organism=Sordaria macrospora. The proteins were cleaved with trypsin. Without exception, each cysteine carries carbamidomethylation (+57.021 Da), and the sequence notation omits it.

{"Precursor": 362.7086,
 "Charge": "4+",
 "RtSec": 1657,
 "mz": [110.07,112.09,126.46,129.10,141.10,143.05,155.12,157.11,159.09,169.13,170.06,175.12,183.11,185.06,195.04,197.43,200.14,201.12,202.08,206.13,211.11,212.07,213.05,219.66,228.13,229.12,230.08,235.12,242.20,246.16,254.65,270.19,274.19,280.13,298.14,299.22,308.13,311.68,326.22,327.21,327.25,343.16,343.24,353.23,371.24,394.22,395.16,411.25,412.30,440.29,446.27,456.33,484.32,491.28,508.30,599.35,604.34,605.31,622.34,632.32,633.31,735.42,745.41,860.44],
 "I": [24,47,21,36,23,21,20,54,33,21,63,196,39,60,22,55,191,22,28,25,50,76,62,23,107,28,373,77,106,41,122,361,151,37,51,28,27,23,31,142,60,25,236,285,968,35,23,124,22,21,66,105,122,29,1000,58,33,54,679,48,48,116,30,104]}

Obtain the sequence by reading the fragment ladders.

With m/z 362.7086 and charge 4+, the precursor has a neutral mass of 1446.805 Da.

The y series goes from the C-terminus, and its starting value is water plus a proton (19.018):
y1 175.12: +156.10 = R
y2 274.19: +99.07 = V
y3 411.25: +137.06 = H
y4 508.30: +97.05 = P
y5 622.34: +114.04 = N
y6 735.42: +113.08 = L/I
The whole peptide (MH+) lies 712.39 above the last y ion, matching a gap (residues unknown)

Starting from a proton (1.007), the b series reads from the N-terminus:
b2 270.19: +269.18 = a gap consistent with L/I + R
b3 371.24: +101.05 = T
b4 484.32: +113.08 = L/I
b5 599.35: +115.03 = D

From b 599.35, y 735.42 and the neutral mass: 114.05 = N

So far the sequence reads {269.18}TLDNLNPHVR, with masses in place of the unread parts. I and L are not distinguished.

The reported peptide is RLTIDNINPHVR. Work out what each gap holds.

269.18: RL, 269.185 by calculation
Whole peptide: calculated 1446.806 Da, measured 1446.805.

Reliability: 99%
Matched peaks: y4 at 508.30 | b3 at 371.24 | y5 at 622.34 | int DN at 230.08 | b2 at 270.19 | b3-H2O at 353.23 | a3 at 343.24 | y1 at 175.12 | int NI-CO at 200.14 | y2 at 274.19 | y3 at 411.25 | y4 2+ at 254.65 | b4 at 484.32 | y6 at 735.42 | int NI at 228.13 | a2 at 242.20 | a4 at 456.33 | int PH at 235.12 | b5 at 599.35 | y1-H2O at 157.11 | y5-NH3 at 605.31 | imm(R-NH3) at 112.09 | y3-NH3 at 394.22 | y4-NH3 at 491.28 | int DN-CO at 202.08 | int ID at 229.12 | int IDN at 343.16 | y3 2+ at 206.13 | imm(H) at 110.07 | y5 2+ at 311.68 | int ID-CO at 201.12